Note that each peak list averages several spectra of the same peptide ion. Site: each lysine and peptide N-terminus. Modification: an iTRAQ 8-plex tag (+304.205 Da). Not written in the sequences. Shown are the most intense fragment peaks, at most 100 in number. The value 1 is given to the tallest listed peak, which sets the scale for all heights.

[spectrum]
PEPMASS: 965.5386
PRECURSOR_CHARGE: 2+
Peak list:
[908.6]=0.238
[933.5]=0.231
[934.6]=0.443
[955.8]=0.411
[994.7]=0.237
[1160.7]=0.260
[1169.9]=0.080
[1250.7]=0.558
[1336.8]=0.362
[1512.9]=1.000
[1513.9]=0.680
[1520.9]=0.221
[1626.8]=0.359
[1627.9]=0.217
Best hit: IYVLTQFNSASLNR, probability 0.90
Modified residues: only the fixed ones
Molecular formula: C80[13C]7H140N23[15N]O25
Theoretical neutral mass: 1929.0627 Da
Bonds covered: 4 of 13
Source protein: Glucose-1-phosphate adenylyltransferase small subunit, chloroplastic (APS1, P55228)
Protein positions: 139-152
Taxon: Arabidopsis thaliana
Labelled peaks:
- 908.6: y8
- 994.7: a6
- 1169.9: b7
- 1250.7: y11
- 1512.9: y13
- 1513.9: y13 isotope

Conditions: Taxon: Arabidopsis thaliana. Peptide fragmentation: CID. The fragment scans are low resolution (about ±0.5 m/z).